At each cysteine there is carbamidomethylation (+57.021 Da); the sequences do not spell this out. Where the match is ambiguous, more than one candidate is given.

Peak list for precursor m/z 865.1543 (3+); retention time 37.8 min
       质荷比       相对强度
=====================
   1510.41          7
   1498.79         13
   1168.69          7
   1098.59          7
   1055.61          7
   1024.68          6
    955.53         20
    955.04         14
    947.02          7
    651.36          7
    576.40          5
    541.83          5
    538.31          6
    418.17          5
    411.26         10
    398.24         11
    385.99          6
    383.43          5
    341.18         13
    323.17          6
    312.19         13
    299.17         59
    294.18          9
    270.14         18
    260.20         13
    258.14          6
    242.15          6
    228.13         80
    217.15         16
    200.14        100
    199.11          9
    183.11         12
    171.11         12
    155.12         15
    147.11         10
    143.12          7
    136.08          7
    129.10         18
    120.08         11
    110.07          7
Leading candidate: NIAVSTVPTLVSNELIYKDYIIK
How sure: probable
Modifications: none; Formula: C120H197N27O36; Theoretical neutral mass: 2592.4415 Da; Explained intensity: 70%; Bonds covered: 9 of 22; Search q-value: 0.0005; From protein: Signal recognition particle receptor subunit beta (H312_00247, A0A059F5F9); Taxon: Anncaliia algerae; Observed mass: 2592.441 Da
What each peak is: a2 = 200.14 | b2 = 228.13 | b3 = 299.17 | y16++ isotope = 955.53 | y1-H2O = 129.10 | y16++ = 955.04 | y2 = 260.20 | internal PTL = 312.19 | internal AV = 171.11 | b4 = 398.24 | internal VPTL = 411.26 | y1 = 147.11 | internal PT = 199.11 | internal PTL-H2O = 294.18 | y8 = 1055.61 | internal AV-CO = 143.12 | y9 = 1168.69 | y5 = 651.36 | immonium Y = 136.08 | internal AVS = 258.14

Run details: Derived from Anncaliia algerae. Sample details: material: purified polar tubes from germinated spores; extract: sequential extract: 2.5% SDS, then 2.5% SDS with 100 mM DTT. Digestion enzyme: trypsin. Instrument and fragmentation method: Q Exactive HF, HCD.